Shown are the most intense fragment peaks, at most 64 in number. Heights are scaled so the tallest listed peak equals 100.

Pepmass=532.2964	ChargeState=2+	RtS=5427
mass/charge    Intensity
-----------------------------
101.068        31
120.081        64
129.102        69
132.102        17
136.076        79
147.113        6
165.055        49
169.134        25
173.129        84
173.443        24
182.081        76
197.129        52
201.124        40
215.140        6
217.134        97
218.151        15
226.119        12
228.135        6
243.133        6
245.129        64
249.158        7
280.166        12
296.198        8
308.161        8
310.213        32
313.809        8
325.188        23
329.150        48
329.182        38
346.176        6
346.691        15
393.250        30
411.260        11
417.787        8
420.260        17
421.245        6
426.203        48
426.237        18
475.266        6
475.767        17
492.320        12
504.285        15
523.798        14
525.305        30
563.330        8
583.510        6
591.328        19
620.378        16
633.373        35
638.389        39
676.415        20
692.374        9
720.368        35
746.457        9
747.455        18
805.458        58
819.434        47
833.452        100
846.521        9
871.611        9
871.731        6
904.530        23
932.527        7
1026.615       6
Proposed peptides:
  TVQPVLPFY	secure, 99%
Modified residues: none
Precursor mass error: +3.1 ppm
Explained intensity: 37%
Bonds covered: 7 of 8
Protein's organism: Homo sapiens
Order taken from the database: T1-V2
Peaks accounted for: 182.081 (y1), 329.150 (y2), 426.203 (y3), 201.124 (b2), 329.182 (b3), 426.237 (b4), 525.305 (b5), 638.389 (b6), 620.378 (b6-H2O), 173.129 (a2), 310.213 (int(PVL)), 325.188 (int(VQP)), 120.081 (Imm-F), 136.076 (Imm-Y)

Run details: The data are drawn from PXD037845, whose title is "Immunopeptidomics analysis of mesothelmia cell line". Taxonomy: Homo sapiens. Protease: none. Acquisition was done on Orbitrap Fusion.